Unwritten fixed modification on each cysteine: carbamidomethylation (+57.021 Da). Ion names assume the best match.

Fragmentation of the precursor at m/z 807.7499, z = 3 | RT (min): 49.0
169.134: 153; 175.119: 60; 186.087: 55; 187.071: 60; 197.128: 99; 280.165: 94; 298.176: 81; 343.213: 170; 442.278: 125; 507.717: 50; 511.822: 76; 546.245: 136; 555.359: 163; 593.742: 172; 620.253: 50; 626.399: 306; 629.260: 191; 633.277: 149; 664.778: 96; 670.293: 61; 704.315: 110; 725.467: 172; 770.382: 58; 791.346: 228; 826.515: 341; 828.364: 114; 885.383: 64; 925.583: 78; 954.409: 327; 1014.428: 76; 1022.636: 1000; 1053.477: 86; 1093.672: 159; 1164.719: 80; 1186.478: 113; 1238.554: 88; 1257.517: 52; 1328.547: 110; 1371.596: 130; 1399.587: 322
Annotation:
169.134  int. PV-CO
175.119  y1
187.071  int. GE
197.128  int. PV
280.165  int. PVT-H2O
298.176  int. PVT
343.213  y3
442.278  y4
507.717  b9 2+
511.822  y10 2+
555.359  y5
593.742  b11 2+
620.253  b12-H2O 2+
626.399  y6
629.260  b12 2+
664.778  b13 2+
670.293  b5
725.467  y7
826.515  y8
828.364  b7
885.383  b8
925.583  y9
1014.428  b9
1022.636  y10
1093.672  y11
1164.719  y12
1186.478  b11
1257.517  b12
1328.547  b13
1371.596  a14
1399.587  b14
Top candidate: WRPDDSAGEGDAAAPVTVALVPAR - 0.90
Modifications: none
Elemental formula: C105H165N31O35
Calculated monoisotopic mass: 2420.2084 Da
Precursor error: +8.0 ppm
Explained intensity: 80%
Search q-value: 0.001
Protein match: Beta sliding clamp (dnaN, Q0RUQ2)
Position in protein: 204-227
Taxon: Frankia alni

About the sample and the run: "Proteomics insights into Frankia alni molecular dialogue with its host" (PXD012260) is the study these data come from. Source organism: Frankia alni ACN14a. The protease used was trypsin. The mass spectrometer used for acquisition was Q Exactive.